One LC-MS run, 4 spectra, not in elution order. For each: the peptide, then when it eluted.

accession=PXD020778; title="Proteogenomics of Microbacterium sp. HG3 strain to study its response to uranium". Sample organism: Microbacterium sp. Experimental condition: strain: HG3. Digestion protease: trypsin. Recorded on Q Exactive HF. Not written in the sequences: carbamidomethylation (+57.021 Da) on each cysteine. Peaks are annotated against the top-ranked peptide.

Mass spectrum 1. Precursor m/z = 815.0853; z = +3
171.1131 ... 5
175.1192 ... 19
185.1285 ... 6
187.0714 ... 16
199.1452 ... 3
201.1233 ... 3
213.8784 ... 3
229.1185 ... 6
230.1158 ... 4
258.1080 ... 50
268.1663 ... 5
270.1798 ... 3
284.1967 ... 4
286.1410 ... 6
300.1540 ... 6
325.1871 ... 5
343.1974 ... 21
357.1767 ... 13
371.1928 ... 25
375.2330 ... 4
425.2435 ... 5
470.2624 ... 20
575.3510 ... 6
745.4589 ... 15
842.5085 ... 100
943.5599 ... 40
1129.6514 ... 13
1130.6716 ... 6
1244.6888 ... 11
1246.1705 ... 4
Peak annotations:
| m/z | ion |
|---|---|
| 175.1192 | y1 +R |
| 375.2330 | y3 +SL |
| 575.3510 | y5 +TV |
| 745.4589 | y7 +GL |
| 842.5085 | y8 +P |
| 943.5599 | y9 +T |
| 1129.6514 | y11 +SV |
| 1244.6888 | y12 +D |
| 187.0714 | b2 +AD |
| 258.1080 | b3 +A |
| 371.1928 | b4 +I |
| 470.2624 | b5 +V |
| 230.1158 | a3 |
| 343.1974 | a4 |
| 171.1131 | VA internal |
| 185.1285 | AI internal |
| 199.1452 | VV internal |
| 201.1233 | VT internal |
| 268.1663 | PGL internal |
| 270.1798 | VVA internal |
| 284.1967 | AIV internal |
| 286.1410 | VAD internal |
| 300.1540 | DAI internal |
Interpretation: ADAIVVADSGNWDSVTPGLTVSLR [confident]
RT: 98.0 min

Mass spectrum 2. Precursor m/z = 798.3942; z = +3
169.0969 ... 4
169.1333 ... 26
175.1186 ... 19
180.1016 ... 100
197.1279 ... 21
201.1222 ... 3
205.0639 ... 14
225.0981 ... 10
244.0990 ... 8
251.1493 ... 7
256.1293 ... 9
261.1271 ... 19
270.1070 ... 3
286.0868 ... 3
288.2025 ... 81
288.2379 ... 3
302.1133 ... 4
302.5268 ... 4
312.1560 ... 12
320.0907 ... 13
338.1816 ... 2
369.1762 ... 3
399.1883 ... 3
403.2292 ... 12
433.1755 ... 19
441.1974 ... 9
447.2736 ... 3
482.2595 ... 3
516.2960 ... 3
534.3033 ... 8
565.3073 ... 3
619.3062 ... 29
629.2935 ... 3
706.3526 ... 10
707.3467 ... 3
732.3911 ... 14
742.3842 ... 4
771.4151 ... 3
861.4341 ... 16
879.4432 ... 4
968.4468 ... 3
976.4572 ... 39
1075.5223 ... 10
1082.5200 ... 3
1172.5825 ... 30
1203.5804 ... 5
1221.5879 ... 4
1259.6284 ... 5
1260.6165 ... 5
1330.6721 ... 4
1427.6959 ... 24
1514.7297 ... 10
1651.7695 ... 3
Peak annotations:
| m/z | ion |
|---|---|
| 175.1186 | y1 +R |
| 976.4572 | y8 |
| 1075.5223 | y9 +V |
| 1172.5825 | y10 +P |
| 1259.6284 | y11 +S |
| 1330.6721 | y12 +A |
| 1427.6959 | y13 +P |
| 1514.7297 | y14 +S |
| 1651.7695 | y15 +H |
| 261.1271 | b2 +IM(+15.99) |
| 433.1755 | b4 +GD |
| 629.2935 | b6 +PV |
| 742.3842 | b7 +L |
| 879.4432 | b8 +H |
| 1221.5879 | b12 |
| 197.1279 | b2-CH4SO |
| 369.1762 | b4-CH4SO |
| 861.4341 | b8-H2O |
| 1203.5804 | b12-H2O |
| 256.1293 | SPA internal |
| 270.1070 | GDP internal |
| 312.1560 | DPV internal |
| 320.0907 | M(+15.99)GD internal |
| 338.1816 | LHS internal |
| 447.2736 | PVLH internal |
| 534.3033 | PVLHS internal |
Interpretation: IM(+15.99)GDPVLHSPASPVEEITDDVR [confident]
RT: 71.5 min

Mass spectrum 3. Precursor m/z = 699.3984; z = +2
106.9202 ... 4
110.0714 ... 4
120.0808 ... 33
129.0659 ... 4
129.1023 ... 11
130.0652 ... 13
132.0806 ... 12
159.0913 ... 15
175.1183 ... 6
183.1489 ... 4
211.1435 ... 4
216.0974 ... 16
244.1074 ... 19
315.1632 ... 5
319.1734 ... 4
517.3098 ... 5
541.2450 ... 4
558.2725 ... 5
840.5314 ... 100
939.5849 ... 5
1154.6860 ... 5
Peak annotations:
| m/z | ion |
|---|---|
| 175.1183 | y1 +R |
| 319.1734 | y3 +SG |
| 517.3098 | y5 +VV |
| 840.5314 | y8 +PII |
| 939.5849 | y9 +V |
| 1154.6860 | y11 +TN |
| 244.1074 | b2 +GW |
| 558.2725 | b5 +TNV |
| 541.2450 | b5-NH3 |
| 183.1489 | PI-CO internal |
| 211.1435 | PI internal |
| 216.0974 | TN internal |
| 315.1632 | TNV internal |
| 159.0913 | immonium W |
Interpretation: GWTNVPIIVVSGR [confident]
RT: 81.4 min

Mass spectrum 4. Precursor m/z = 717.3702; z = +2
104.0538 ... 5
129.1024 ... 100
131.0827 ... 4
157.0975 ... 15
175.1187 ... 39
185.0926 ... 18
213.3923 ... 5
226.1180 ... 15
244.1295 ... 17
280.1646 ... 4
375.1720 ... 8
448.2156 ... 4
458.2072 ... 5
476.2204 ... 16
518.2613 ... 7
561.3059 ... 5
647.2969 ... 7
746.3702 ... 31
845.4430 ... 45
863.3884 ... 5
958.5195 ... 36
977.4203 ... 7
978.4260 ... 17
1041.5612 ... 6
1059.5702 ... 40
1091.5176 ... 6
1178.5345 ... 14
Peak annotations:
| m/z | ion |
|---|---|
| 175.1187 | y1 +R |
| 518.2613 | y4 +VED |
| 647.2969 | y5 +E |
| 746.3702 | y6 +V |
| 845.4430 | y7 +V |
| 958.5195 | y8 +I |
| 1059.5702 | y9 +T |
| 375.1720 | b3 +MDK |
| 476.2204 | b4 +T |
| 1041.5612 | y9-H2O |
| 458.2072 | b4-H2O |
| 244.1295 | DK internal |
| 104.0538 | immonium M |
Interpretation: MDKTIVVEVEDR [confident]
RT: 37.5 min